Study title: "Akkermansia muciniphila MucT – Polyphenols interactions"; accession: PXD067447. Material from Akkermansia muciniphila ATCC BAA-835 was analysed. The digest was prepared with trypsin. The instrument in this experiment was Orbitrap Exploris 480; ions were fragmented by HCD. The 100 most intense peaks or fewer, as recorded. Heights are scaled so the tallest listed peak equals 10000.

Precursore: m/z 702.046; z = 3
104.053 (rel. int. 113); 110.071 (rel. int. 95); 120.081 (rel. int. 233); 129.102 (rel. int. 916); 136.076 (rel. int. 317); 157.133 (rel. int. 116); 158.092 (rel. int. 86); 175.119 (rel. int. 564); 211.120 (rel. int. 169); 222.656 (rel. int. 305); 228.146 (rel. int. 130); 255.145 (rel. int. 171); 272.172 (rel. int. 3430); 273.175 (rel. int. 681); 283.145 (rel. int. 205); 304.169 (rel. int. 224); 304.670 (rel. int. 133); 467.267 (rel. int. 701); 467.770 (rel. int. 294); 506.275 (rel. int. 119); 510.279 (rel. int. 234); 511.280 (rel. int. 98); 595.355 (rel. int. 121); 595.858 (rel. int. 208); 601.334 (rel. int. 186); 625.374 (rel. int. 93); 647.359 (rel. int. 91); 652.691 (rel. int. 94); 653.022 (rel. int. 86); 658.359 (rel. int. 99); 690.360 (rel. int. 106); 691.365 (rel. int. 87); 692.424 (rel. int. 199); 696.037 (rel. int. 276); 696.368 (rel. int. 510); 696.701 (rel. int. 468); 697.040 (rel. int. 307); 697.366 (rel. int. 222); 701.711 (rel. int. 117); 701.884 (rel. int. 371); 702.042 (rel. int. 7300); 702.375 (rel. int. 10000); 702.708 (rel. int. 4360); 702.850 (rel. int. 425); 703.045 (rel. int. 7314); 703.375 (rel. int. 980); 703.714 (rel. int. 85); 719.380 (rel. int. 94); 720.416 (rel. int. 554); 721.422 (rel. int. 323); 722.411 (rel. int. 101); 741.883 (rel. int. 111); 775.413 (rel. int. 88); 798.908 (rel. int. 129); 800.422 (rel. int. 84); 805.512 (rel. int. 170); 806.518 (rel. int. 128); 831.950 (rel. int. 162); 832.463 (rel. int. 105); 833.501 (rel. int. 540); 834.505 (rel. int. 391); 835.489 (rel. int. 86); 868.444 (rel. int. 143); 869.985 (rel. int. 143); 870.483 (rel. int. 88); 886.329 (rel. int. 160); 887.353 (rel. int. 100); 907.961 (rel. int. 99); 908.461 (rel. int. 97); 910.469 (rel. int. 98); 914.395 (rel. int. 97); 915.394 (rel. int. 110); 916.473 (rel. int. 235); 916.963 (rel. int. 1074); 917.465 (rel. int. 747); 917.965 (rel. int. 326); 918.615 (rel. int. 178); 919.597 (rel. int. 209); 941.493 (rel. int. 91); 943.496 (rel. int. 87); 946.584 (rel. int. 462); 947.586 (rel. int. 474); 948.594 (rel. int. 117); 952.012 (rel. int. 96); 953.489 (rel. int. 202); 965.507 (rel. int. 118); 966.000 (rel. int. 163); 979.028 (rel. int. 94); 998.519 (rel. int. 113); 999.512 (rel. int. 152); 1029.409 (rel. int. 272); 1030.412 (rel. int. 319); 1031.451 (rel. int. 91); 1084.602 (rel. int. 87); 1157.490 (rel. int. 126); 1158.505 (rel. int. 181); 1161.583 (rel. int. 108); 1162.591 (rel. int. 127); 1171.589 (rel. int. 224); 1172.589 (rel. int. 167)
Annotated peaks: y1 175.12, y4 506.28, y8^2 467.27, y12^2 690.36, y14^2 775.41, y15^2 831.95, y18^3 658.36, b9 943.50, b11 1171.59, b18^2 965.51, y1-NH3 158.09, p-H2O^3 696.04, p-NH3^3 696.37, p^3 702.04, M immonium 104.05, Y immonium 136.08, y8^2 13C 467.77, p-NH3^3 13C 696.70, p-NH3^3 13C2 697.04, p^3 13C 702.38, p^3 13C2 702.71, p^3 13C3 703.05, b18^2 13C 966.00, b11 13C 1172.59
Candidates:
1. MPGRLIGMSIDTLGRPAYR | 0.90
Molecular formula: C91H154N28O25S2; Monoisotopic mass: 2103.1081 Da; Bond coverage: 8 of 18; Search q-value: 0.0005; Protein's organism: Akkermansia muciniphila; Precursor neutral mass: 2103.116 Da
Probable second peptide in the scan: ARPGGAPILLKDCYNFDPR, 3+, precursor 701.70. Ions: b2 228.15, y2 272.17, b6 510.28, b8 720.42, b9 833.50, b10 946.58, y8 1029.41